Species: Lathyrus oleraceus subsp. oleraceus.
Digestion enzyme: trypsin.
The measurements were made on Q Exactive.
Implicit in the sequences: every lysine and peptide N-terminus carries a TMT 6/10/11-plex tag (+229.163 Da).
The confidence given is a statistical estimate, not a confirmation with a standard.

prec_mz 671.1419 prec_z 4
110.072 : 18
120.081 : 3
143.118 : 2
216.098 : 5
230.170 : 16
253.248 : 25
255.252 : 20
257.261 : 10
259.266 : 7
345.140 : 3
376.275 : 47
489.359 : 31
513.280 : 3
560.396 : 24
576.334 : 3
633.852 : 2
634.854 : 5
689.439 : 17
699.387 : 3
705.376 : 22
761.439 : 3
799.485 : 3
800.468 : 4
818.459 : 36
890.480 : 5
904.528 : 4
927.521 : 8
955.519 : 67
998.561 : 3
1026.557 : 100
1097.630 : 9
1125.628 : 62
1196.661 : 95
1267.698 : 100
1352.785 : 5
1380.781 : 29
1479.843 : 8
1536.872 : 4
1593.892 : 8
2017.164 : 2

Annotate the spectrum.
H immonium (110.072), F immonium (120.081), int(SQ) (216.098), whole tag (230.170), int(SQE) (345.140), y1 (376.275), y2 (489.359), y3 (560.396), b4 (576.334), y4 (689.439), b5 (705.376), y5-18 (799.485), y5-17 (800.468), b6 (818.459), y6 (904.528), a7 (927.521), b7 (955.519), a8 (998.561), b8 (1026.557), a9 (1097.630), b9 (1125.628), b10 (1196.661), b11 (1267.698), a12 (1352.785), b12 (1380.781), b13 (1479.843), b14 (1536.872), b15 (1593.892)

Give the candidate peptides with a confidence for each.
FGAAELHAVAALVGGIASQEAIK
Estimated probability: 99%
Competing matches: none

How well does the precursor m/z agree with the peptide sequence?
With a calculated m/z of 671.1402, the error comes to +2.5 ppm.

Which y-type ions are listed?
y1, y2, y3, y4 and y6.

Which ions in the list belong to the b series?
b4, b5, b6, b7, b8, b9, b10, b11, b12, b13, b14 and b15.

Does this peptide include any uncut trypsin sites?
It has none.